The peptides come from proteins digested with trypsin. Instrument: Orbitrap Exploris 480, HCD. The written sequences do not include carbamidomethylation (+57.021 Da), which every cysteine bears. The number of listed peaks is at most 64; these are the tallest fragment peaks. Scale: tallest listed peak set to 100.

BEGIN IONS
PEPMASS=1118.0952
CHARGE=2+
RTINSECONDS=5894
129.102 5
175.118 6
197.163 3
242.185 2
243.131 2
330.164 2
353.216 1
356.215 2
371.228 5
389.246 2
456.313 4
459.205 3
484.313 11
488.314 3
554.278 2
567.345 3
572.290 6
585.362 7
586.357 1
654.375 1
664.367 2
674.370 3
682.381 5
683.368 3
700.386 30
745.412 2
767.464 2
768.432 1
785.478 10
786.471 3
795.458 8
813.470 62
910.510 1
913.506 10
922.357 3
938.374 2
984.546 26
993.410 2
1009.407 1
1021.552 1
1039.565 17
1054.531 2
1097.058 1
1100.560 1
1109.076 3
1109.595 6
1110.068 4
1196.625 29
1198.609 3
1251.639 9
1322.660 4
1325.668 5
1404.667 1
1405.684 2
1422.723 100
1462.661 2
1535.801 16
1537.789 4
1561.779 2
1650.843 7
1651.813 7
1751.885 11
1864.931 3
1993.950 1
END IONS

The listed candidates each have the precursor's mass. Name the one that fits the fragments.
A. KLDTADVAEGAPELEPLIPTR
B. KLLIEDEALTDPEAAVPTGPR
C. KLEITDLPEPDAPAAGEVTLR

C; KLEITDLPEPDAPAAGEVTLR. Matched b and y ions stand at 2 for A, 3 for B and 24 for C.

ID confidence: 99%
Marked peaks:
y1 +R: 175.118
y3 +TL: 389.246
y4 +V: 488.314
y6 +GE: 674.370
y7 +A: 745.412
y9 +PA: 913.506
y10 +A: 984.546
y12 +PD: 1196.625
y13 +E: 1325.668
y14 +P: 1422.723
y15 +L: 1535.801
y16 +D: 1650.843
y17 +T: 1751.885
y18 +I: 1864.931
b2 +KL: 242.185
b3 +E: 371.228
b4 +I: 484.313
b5 +T: 585.362
b6 +D: 700.386
b7 +L: 813.470
b8 +P: 910.510
b9 +E: 1039.565
b11 +PD: 1251.639
b12 +A: 1322.660
y14-NH3: 1405.684
b3-H2O: 353.216
b5-H2O: 567.345
b6-H2O: 682.381
b6-NH3: 683.368
b7-H2O: 795.458
b9-H2O: 1021.552
a4: 456.313
a7: 785.478
precursor-H2O 2+: 1109.076
precursor-NH3 2+: 1109.595
int. LE: 243.131
int. ITD: 330.164
int. LEI: 356.215
int. EITD: 459.205